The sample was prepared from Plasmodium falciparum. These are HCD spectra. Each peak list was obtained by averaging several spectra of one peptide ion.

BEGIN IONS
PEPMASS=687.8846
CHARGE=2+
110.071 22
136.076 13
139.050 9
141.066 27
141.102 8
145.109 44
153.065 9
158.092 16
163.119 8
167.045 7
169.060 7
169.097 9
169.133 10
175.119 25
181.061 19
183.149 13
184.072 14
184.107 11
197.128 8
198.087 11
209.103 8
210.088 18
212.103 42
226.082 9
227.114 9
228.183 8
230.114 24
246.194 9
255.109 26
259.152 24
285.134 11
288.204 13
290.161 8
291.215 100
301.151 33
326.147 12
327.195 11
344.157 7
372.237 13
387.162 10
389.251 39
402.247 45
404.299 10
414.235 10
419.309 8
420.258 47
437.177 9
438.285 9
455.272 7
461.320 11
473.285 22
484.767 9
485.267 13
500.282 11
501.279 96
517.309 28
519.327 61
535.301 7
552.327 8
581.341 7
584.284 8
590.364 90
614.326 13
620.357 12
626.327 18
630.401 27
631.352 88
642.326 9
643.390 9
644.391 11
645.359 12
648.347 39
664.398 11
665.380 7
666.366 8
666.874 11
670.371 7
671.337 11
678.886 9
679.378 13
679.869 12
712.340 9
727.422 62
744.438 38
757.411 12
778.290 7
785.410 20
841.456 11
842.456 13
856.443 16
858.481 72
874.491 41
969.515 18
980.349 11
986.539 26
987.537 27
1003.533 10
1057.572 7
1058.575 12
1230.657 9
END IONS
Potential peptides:
  [+144.1021]-NIEFHAVEK[+144.1021] | 99%
Calculated mass: 1373.7547 Da
Share of listed intensity explained: 41%
Peak labels:
| m/z | ion |
|---|---|
| 291.215 | y1 |
| 420.258 | y2 |
| 519.327 | y3 |
| 590.364 | y4 |
| 727.422 | y5 |
| 874.491 | y6 |
| 1003.533 | y7 |
| 259.152 | b1 |
| 372.237 | b2 |
| 501.279 | b3 |
| 648.347 | b4 |
| 785.410 | b5 |
| 856.443 | b6 |
| 402.247 | y2-H2O |
| 473.285 | a3 |
| 620.357 | a4 |
| 757.411 | a5 |
| 678.886 | prec-H2O(2+) |
| 679.378 | prec-NH3(2+) |
| 110.071 | H immonium |
| 145.109 | tag ion |
| 679.869 | prec-NH3(2+) M+1 |